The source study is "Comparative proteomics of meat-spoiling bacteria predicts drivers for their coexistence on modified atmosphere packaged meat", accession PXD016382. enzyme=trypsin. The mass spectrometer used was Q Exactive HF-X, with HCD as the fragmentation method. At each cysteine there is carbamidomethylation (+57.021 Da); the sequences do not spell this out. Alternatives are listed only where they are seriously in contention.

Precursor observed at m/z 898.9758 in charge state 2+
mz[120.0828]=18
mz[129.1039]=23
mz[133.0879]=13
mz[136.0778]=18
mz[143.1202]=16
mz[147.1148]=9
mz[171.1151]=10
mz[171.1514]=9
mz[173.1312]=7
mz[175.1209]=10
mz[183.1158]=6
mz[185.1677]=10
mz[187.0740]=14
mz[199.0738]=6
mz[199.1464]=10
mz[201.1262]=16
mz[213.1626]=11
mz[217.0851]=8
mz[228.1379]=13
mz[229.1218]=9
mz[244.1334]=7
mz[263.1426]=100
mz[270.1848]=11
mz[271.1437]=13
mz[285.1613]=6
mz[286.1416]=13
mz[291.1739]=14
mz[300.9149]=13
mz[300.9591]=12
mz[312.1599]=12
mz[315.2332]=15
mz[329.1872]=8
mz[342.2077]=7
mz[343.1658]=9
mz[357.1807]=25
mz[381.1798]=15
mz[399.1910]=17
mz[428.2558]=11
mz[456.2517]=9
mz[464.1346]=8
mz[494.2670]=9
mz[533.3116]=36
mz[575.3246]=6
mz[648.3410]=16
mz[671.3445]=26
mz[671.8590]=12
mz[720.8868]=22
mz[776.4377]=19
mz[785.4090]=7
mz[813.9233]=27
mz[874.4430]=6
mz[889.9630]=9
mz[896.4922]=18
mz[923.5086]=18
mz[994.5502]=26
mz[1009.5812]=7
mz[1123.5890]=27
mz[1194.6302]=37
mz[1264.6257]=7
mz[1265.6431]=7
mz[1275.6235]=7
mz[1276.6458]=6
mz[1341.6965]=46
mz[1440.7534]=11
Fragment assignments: imm F at 120.08, a2 at 143.12, b2 at 171.12, y1 at 175.12, internal-GE at 187.07, internal-EV-CO at 201.13, b3 at 228.14, internal-EV at 229.12, internal-KD at 244.13, internal-GEV at 286.14, a4 at 329.19, b4 at 357.18, a5 at 428.26, b5 at 456.25, y5 at 533.31, y6 at 648.34, y12(2+) at 671.34, y13(2+) at 720.89, y7 at 776.44, y14(2+) at 785.41, y15(2+) at 813.92, b9 at 874.44, prec-H2O(2+) at 889.96, y8 at 923.51, y9 at 994.55, y10 at 1123.59, y11 at 1194.63, b12 at 1264.63, y12 at 1341.70, y13 at 1440.75
Peptide call: GIGEVFAEAFKDSGITR, probability 0.99
PTMs: none | Calculated monoisotopic mass: 1795.9105 Da | Precursor mass error: +14.8 ppm | Matched intensity: 53% | Backbone bonds with an ion: 12 of 16 | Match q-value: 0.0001 | Source protein: Xanthine phosphoribosyltransferase (xpt, A0A1D2K871) | Species: Brochothrix thermosphacta | Precursor neutral mass: 1795.937 Da | Order not fixed by the main ion series: G1-I2, S13-T16